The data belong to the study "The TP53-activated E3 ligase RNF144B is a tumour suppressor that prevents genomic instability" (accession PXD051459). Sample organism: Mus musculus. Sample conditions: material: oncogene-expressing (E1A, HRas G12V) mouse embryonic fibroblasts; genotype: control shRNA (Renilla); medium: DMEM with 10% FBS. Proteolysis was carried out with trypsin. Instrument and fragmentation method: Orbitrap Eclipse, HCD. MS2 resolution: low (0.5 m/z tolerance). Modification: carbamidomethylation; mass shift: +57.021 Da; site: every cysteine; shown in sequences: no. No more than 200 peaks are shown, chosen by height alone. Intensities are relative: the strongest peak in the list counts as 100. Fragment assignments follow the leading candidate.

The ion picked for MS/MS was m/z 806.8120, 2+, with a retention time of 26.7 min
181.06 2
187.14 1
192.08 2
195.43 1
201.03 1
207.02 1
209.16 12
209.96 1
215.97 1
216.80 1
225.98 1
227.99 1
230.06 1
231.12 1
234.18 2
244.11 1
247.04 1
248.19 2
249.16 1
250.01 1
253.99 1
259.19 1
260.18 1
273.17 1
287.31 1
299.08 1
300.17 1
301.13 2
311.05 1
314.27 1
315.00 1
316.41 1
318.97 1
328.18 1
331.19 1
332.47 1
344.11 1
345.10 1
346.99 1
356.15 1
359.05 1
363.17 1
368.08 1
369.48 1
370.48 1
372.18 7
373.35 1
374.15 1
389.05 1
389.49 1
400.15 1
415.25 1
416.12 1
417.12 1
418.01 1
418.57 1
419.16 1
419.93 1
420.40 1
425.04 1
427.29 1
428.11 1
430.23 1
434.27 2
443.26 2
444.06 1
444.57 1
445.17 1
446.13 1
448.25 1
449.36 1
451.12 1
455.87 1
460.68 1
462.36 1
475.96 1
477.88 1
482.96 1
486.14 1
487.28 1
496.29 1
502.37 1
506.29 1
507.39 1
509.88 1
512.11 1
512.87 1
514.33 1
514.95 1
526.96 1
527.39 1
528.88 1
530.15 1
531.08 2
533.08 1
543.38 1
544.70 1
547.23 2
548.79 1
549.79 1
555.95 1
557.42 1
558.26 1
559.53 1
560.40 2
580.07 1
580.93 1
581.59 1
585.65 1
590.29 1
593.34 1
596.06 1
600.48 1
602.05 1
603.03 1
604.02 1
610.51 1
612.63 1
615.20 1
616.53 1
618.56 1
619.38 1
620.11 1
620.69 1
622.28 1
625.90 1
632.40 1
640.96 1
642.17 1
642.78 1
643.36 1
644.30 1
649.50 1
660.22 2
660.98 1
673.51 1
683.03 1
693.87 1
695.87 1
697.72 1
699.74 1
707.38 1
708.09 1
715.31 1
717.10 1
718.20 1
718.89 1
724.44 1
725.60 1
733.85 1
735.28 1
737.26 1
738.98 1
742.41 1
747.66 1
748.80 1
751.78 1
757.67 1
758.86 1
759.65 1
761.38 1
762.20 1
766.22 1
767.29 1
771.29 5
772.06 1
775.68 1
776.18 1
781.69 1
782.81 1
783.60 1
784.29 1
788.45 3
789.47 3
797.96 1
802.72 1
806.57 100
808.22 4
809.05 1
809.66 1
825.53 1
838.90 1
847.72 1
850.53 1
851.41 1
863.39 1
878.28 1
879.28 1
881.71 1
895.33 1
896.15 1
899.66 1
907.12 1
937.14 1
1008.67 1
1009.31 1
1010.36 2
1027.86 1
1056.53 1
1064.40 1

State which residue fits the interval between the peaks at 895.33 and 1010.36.
The distance between the peaks is 115.03, which fits the residue mass of aspartate (D), 115.03.

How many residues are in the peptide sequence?
Number of residues: 13.

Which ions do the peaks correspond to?
a2 181.06
b2 209.16
y2 234.18
b3 372.18
b3 iso1 373.35
a4 415.25
y4 434.27
b4 443.26
b6 718.20
b12++ 733.85
y12++ 771.29
p-H2O++ 797.96
y7 895.33
y7 iso1 896.15
y8 1010.36
b8 1064.40

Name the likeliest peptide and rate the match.
AHYACDCWDAESK (high, 99%)